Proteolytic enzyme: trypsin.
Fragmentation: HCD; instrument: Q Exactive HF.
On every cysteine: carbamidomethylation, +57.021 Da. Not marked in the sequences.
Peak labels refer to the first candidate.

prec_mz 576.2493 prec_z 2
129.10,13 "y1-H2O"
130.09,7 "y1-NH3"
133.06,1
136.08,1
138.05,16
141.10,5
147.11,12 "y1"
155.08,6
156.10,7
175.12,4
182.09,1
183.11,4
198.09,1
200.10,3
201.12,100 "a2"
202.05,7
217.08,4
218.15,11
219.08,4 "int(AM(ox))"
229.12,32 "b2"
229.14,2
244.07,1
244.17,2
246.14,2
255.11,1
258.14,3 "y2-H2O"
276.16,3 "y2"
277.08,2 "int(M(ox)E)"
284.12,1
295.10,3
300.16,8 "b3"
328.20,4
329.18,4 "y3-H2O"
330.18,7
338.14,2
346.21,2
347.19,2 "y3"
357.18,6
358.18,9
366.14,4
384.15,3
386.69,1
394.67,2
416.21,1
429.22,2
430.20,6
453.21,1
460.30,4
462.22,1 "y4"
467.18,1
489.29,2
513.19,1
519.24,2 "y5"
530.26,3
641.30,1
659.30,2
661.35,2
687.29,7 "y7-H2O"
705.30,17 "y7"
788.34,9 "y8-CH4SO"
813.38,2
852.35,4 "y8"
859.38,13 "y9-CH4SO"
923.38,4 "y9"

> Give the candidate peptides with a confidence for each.
DIAM(ox)EGGS(fo)AEK [90%]